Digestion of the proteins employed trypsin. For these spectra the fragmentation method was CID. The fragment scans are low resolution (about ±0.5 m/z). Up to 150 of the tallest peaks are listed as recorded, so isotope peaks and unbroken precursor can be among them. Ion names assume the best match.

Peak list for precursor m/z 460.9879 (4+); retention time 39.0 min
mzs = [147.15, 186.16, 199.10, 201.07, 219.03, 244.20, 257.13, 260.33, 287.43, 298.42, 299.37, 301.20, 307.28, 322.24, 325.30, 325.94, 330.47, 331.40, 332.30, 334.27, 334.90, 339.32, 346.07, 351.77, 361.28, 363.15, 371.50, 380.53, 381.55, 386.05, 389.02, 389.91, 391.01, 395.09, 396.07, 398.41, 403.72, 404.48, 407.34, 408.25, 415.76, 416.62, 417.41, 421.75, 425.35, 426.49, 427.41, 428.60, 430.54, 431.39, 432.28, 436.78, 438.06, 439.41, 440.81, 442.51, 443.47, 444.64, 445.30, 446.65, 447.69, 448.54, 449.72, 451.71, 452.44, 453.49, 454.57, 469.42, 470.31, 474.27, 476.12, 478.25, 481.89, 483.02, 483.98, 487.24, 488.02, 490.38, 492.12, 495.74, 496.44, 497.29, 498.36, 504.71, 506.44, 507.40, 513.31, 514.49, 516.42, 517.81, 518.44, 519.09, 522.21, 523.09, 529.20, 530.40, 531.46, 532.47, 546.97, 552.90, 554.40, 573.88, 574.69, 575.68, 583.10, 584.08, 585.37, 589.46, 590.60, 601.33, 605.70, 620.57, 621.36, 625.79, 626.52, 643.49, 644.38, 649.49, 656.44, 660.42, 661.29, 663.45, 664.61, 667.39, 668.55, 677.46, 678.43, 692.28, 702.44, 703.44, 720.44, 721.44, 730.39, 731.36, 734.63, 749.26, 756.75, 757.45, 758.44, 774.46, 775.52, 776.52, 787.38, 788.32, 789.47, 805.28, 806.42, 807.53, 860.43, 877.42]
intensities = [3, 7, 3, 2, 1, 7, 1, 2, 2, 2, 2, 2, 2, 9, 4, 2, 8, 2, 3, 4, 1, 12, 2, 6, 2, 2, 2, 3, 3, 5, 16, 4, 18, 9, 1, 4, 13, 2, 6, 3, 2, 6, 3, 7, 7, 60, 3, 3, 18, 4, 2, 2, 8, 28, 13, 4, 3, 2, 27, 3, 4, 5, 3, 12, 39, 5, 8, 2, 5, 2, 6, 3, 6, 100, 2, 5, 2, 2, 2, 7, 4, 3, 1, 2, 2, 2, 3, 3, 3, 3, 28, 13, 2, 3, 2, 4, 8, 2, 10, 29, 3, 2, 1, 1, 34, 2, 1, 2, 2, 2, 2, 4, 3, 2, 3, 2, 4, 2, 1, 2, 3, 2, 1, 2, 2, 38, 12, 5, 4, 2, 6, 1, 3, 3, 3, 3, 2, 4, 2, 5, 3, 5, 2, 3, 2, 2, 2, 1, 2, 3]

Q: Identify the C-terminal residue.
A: Arginine, written R.

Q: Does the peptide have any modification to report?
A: Yes. What should be reported: oxidation on M6.

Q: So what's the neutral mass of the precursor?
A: Neutral mass: 1839.922 Da; formula: (m/z − 1.00728) × 4.

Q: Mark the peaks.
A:
m/z 667.39: y5
m/z 391.01: y6++ +I
m/z 426.49: y7++ +A
m/z 483.02: y8++ +L
m/z 322.24: y8+++
m/z 518.44: y9++ +A
m/z 583.10: y10++ +E
m/z 389.02: y10+++
m/z 438.06: y11+++ +M[+15.9949]
m/z 552.90: y14+++ +TEN
m/z 186.16: b2 +GK
m/z 677.46: b6
m/z 339.32: b6++
m/z 403.72: b7++ +E
m/z 877.42: b8 +A
m/z 439.41: b8++
m/z 430.54: b8-H2O++ or b8-NH3++
m/z 678.43: b6 iso1

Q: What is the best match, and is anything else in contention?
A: GKTENM[+15.9949]EALAILNQHR (99%)

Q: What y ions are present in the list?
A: y5, y6, y7, y8, y9, y10, y11 and y14.

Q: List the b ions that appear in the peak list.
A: b2, b6, b7 and b8.

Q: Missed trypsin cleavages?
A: Count: 1. Location: after K2.

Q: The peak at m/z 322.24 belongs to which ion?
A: Ion y8+++ is the peak at m/z 322.24: the last 8 residues (LAILNQHR), charge 3+.